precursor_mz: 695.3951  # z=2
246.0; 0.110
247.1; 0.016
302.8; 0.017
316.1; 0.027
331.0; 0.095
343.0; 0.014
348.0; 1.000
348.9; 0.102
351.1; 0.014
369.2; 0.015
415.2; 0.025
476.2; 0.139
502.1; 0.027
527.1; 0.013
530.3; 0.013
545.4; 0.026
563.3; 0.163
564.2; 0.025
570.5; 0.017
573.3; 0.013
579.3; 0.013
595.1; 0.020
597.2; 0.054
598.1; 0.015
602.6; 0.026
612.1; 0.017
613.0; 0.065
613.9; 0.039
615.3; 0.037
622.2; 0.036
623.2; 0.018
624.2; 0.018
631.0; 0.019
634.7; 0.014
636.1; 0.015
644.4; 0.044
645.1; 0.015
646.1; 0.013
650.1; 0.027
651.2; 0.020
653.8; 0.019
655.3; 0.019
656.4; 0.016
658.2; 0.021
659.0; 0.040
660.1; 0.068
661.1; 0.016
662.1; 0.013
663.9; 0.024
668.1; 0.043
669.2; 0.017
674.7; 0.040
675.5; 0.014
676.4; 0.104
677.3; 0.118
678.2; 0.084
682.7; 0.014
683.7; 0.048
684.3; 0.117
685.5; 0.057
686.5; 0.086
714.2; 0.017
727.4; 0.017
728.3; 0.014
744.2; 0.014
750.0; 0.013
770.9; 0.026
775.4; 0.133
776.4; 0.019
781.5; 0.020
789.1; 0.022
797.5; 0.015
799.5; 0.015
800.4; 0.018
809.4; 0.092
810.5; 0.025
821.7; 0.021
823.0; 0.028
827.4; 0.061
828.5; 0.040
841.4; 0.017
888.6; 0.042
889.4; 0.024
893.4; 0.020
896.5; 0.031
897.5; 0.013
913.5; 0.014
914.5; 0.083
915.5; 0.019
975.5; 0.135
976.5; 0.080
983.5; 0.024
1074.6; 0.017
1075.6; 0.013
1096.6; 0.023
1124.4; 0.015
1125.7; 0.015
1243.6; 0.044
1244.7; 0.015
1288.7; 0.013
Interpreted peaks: 476.2 y4, 563.3 y5, 676.4 y6, 775.4 y7, 888.6 y8, 975.5 y9, 316.1 b3, 415.2 b4, 502.1 b5, 615.3 b6, 827.4 b8, 914.5 b9, 1243.6 b12, 597.2 b6-H2O, 809.4 b8-H2O, 896.5 b9-H2O, 983.5 b10-H2O, 1096.6 b11-H2O, 686.5 prec-H2O 2+, 564.2 y5 13C, 598.1 b6-H2O 13C, 776.4 y7 13C, 810.5 b8-H2O 13C, 828.5 b8 13C, 889.4 y8 13C, 897.5 b9-H2O 13C, 915.5 b9 13C, 976.5 y9 13C, 1244.7 b12 13C
Ranking:
* SDLVSIVLSSLEK	almost certain, 99%
PTMs: none | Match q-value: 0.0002 | Precursor neutral mass: 1388.776 Da | Residues whose order the peaks leave open: S1-L3, S10-E12

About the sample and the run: Only two runs are present: one labelled as a control and one labelled 'PDSSalt', probably a salt treatment or a different sample type. Digestion enzyme: trypsin. Acquired with CID fragmentation. Fragment masses are of low resolution, good to about 0.5 m/z.